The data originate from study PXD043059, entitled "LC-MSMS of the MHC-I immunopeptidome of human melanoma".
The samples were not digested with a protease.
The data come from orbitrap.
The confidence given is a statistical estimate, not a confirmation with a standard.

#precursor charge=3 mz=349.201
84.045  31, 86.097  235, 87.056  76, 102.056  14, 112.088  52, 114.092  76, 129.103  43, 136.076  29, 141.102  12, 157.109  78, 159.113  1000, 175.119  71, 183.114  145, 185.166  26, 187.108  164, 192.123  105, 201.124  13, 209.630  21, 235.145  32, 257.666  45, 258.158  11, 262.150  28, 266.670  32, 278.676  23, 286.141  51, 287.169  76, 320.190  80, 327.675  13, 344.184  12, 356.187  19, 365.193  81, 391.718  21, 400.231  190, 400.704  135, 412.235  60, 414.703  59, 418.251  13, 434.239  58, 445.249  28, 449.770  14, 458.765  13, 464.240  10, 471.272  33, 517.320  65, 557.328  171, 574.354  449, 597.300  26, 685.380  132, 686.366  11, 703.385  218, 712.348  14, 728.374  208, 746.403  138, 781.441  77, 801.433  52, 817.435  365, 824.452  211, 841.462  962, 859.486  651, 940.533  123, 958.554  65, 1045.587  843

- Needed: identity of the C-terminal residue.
  Arginine (R).

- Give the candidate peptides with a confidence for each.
  SVIGDRRSR, 0.99

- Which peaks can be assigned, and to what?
  175.119 y1 | 262.150 y2 | 418.251 y3 | 209.630 y3^2 | 574.354 y4 | 746.403 y6 | 859.486 y7 | 287.169 y7^3 | 958.554 y8 | 320.190 y8^3 | 187.108 b2 | 157.109 y1-H2O | 557.328 y4-NH3 | 278.676 y4-H2O^2 | 365.193 y6-NH3^2 | 940.533 y8-H2O | 471.272 y8-NH3^2 | 159.113 a2 | 1045.587 p | 286.141 IGD internal | 86.097 Imm-L/I | 112.088 Imm-R-NH3